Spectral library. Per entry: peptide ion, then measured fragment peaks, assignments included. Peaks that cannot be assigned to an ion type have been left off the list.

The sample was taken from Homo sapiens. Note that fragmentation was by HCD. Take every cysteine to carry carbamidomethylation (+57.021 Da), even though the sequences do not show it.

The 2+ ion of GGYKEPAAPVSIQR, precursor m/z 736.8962
add_peak(136.076, 11) [Y immonium]
add_peak(175.119, 3) [y1]
add_peak(240.134, 4) [int(PAA)]
add_peak(258.145, 2) [int(KE)]
add_peak(278.113, 3) [b3]
add_peak(292.165, 7) [int(YK)]
add_peak(303.177, 1) [y2]
add_peak(388.198, 2) [b4-H2O]
add_peak(406.209, 8) [b4]
add_peak(421.208, 1) [int(YKE)]
add_peak(469.775, 2) [y9^2]
add_peak(503.297, 2) [y4]
add_peak(507.256, 4) [a5]
add_peak(517.241, 11) [b5-H2O]
add_peak(535.251, 30) [b5]
add_peak(598.345, 3) [y11^2]
add_peak(632.302, 1) [b6]
add_peak(682.395, 1) [y6-NH3]
add_peak(699.415, 15) [y6]
add_peak(727.895, 2) [p-H2O^2]
add_peak(728.393, 2) [p-H2O^2 isotope]
add_peak(770.452, 5) [y7]
add_peak(774.378, 3) [b8]
add_peak(841.488, 4) [y8]
add_peak(921.514, 2) [y9-NH3]
add_peak(938.542, 100) [y9]
add_peak(1049.573, 3) [y10-H2O]
add_peak(1067.584, 25) [y10]
add_peak(1195.689, 1) [y11]
Est. probability: 99%

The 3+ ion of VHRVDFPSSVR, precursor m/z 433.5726
add_peak(185.092, 3) [int(PS)]
add_peak(209.139, 3) [a2]
add_peak(237.134, 7) [b2]
add_peak(245.128, 3) [int(FP)]
add_peak(257.160, 3) [y2-NH3]
add_peak(273.156, 45) [y5^2]
add_peak(304.169, 80) [b5^2]
add_peak(361.221, 23) [y3]
add_peak(371.203, 13) [int(RVD)]
add_peak(377.704, 12) [b6^2]
add_peak(393.239, 4) [b3]
add_peak(400.546, 24) [y10^3]
add_peak(448.252, 81) [y4]
add_peak(508.262, 39) [int(HRVD)]
add_peak(527.293, 6) [y5-H2O]
add_peak(531.787, 34) [y9^2]
add_peak(545.304, 100) [y5]
add_peak(591.806, 5) [y10-NH3^2]
add_peak(600.318, 64) [y10^2]
add_peak(607.332, 71) [b5]
add_peak(692.373, 31) [y6]
add_peak(726.401, 7) [a6]
add_peak(754.400, 31) [b6]
add_peak(906.466, 4) [y8]
Est. probability: 95%
Other contenders: VHRDVFPSSVR, probability 5%

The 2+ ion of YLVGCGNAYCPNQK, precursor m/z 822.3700
add_peak(129.102, 36) [y1-H2O]
add_peak(130.086, 11) [y1-NH3]
add_peak(133.043, 17) [C(cam) immonium]
add_peak(136.076, 76) [Y immonium]
add_peak(147.113, 20) [y1]
add_peak(218.059, 10) [int(GC)]
add_peak(249.159, 100) [a2]
add_peak(258.145, 5) [y2-NH3]
add_peak(277.154, 99) [b2]
add_peak(317.128, 6) [int(VGC)]
add_peak(340.161, 10) [int(PNQ)]
add_peak(469.241, 16) [y4-NH3]
add_peak(486.267, 88) [y4]
add_peak(629.271, 6) [y5-NH3]
add_peak(646.300, 36) [y5]
add_peak(809.362, 30) [y6]
add_peak(880.398, 19) [y7]
add_peak(994.436, 12) [y8]
add_peak(1051.464, 31) [y9]
add_peak(1211.492, 6) [y10]
add_peak(1268.520, 45) [y11]
add_peak(1367.583, 18) [y12]
Est. probability: 99%

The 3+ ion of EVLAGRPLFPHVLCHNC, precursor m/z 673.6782
add_peak(201.123, 100) [a2]
add_peak(207.124, 11) [int(PH-CO)]
add_peak(211.107, 13) [b2-H2O]
add_peak(229.119, 36) [b2]
add_peak(235.119, 18) [int(PH)]
add_peak(276.064, 10) [y2-NH3]
add_peak(293.091, 30) [y2]
add_peak(324.193, 9) [b3-H2O]
add_peak(430.150, 30) [y3]
add_peak(470.202, 8) [y7^2]
add_peak(518.726, 27) [y8^2]
add_peak(590.182, 23) [y4]
add_peak(597.637, 8) [y15^3]
add_peak(600.336, 16) [b11-H2O^2]
add_peak(609.342, 28) [b11^2]
add_peak(658.877, 15) [b12^2]
add_peak(667.669, 31) [p-H2O^3]
add_peak(703.258, 26) [y5]
add_peak(802.331, 31) [y6]
add_peak(803.895, 22) [y13^2]
add_peak(818.479, 18) [b8-H2O]
add_peak(836.495, 11) [b8]
add_peak(839.404, 37) [y14^2]
add_peak(887.438, 15) [y15-NH3^2]
add_peak(895.950, 63) [y15^2]
add_peak(939.383, 16) [y7]
add_peak(965.557, 32) [b9-H2O]
add_peak(983.568, 58) [b9]
add_peak(1036.441, 21) [y8]
Est. probability: 99%

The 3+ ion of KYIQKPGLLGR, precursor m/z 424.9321
add_peak(101.071, 8) [Q immonium]
add_peak(101.107, 3) [a1]
add_peak(129.112, 4) [R immonium]
add_peak(136.076, 29) [Y immonium]
add_peak(175.119, 17) [y1]
add_peak(268.165, 4) [int(PGL)]
add_peak(275.139, 4) [b2-NH3]
add_peak(306.694, 26) [y6^2]
add_peak(345.225, 10) [y3]
add_peak(370.747, 8) [y7^2]
add_peak(405.210, 3) [int(YIQ)]
add_peak(419.256, 18) [p-NH3^3]
add_peak(434.777, 3) [y8^2]
add_peak(458.309, 4) [y4]
add_peak(491.312, 10) [y9^2]
add_peak(515.330, 30) [y5]
add_peak(572.844, 37) [y10^2]
add_peak(612.382, 100) [y6]
add_peak(661.400, 4) [b5]
add_peak(740.477, 21) [y7]
add_peak(868.534, 19) [y8]
Est. probability: 99%

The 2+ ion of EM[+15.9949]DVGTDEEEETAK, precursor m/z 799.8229
add_peak(102.055, 7) [a1]
add_peak(129.102, 15) [y1-H2O]
add_peak(147.112, 9) [y1]
add_peak(213.086, 22) [b2-CH4SO]
add_peak(218.149, 7) [y2]
add_peak(259.073, 61) [b2-H2O]
add_peak(277.085, 19) [b2]
add_peak(319.196, 9) [y3]
add_peak(374.101, 100) [b3-H2O]
add_peak(392.110, 6) [b3]
add_peak(448.239, 16) [y4]
add_peak(577.281, 7) [y5]
add_peak(835.361, 8) [y7]
add_peak(950.383, 19) [y8]
add_peak(1108.456, 49) [y10]
Est. probability: 99%